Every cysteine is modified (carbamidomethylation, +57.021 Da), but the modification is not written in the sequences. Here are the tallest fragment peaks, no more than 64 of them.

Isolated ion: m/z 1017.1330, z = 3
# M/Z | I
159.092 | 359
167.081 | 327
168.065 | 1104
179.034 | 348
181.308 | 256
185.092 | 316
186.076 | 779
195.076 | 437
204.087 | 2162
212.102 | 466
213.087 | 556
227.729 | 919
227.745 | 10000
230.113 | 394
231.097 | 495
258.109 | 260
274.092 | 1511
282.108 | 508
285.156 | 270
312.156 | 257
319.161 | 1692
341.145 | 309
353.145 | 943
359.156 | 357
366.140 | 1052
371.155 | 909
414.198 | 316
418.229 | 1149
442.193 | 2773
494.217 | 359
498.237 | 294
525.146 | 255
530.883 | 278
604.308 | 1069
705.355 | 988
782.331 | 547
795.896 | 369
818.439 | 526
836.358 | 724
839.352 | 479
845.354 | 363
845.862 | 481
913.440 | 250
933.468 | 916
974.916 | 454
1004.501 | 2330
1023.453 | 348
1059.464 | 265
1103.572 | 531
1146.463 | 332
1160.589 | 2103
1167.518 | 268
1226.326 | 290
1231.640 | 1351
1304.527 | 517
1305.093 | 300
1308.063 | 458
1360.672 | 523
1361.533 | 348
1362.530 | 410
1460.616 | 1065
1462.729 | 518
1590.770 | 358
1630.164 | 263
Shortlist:
1. DPSAAPNEGFCSAGVQTEAGVADLTWVGDK (prob. 99%)
Mods: only the fixed ones; Molecular formula: C130H197N35O48S; Calculated mass: 3048.3771 Da; Mass error: +0.0 ppm; Explained intensity: 50%; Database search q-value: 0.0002; Precursor neutral mass: 3048.377 Da; Order taken from the database: D1-P2, S3-A4, P6-E8, F10-A13, Q16-T17, G28-K30
Assigned peaks: {"b(5)+": 442.193, "y(9)+": 1004.501, "y(11)+": 1160.589, "y(3)+": 319.161, "y(12)+": 1231.640, "y(4)+": 418.229, "y(5)+": 604.308, "b(15)+": 1460.616, "y(6)+": 705.355, "b(4)-H2O+": 353.145, "y(8)+": 933.468, "b(4)+": 371.155, "b(2)+": 213.087, "b(8)+": 782.331, "y(10)+": 1103.572, "y(7)+": 818.439, "y(13)+": 1360.672, "b(13)+": 1304.527, "b(3)-H2O+": 282.108, "int TE": 231.097, "b(9)+": 839.352, "int PN": 212.102, "b(2)-H2O+": 195.076, "b(14)+ 13C": 1362.530, "int QT": 230.113, "imm. W": 159.092, "int QTE": 359.156, "b(14)+": 1361.533, "a(5)+": 414.198, "a(2)+": 185.092, "int PNE": 341.145, "int GVQ": 285.156, "int EAG": 258.109}

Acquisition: The digestion used trypsin. Fragment ions were generated by HCD.